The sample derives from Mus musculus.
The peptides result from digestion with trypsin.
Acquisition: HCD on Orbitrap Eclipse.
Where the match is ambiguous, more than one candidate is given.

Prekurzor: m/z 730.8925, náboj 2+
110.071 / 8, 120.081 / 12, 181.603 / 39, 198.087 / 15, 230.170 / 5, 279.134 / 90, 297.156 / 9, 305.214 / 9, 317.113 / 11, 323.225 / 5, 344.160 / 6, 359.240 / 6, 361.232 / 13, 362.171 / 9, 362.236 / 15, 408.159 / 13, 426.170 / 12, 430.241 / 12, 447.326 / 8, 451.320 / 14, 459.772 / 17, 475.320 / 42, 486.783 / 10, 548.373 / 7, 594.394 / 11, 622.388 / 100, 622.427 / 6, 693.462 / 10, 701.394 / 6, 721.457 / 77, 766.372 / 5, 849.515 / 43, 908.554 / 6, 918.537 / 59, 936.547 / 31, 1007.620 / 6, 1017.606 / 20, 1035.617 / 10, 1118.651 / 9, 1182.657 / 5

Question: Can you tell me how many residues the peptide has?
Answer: 10 residues in total.

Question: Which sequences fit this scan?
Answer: [TMTpro]-GIFVQSVM[Oxidation]PY
Probability: 0.99

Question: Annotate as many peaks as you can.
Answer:
mz,ion
622.388,b3
279.134,y2
721.457,b4
918.537,b6-H2O
849.515,b5
475.320,b2
936.547,b6
1017.606,b7-H2O
362.236,b1
408.159,y3-H2O
426.170,y3
120.081,immonium F
594.394,a3
693.462,a4
1035.617,b7
305.214,intact tag
362.171,y3-CH4SO
1118.651,b8-CH4SO
447.326,a2
908.554,a6
1007.620,a7
1182.657,b8

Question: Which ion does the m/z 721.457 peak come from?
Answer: The signal at m/z 721.457 is annotated b4: the first 4 residues (GIFV), charge 1+.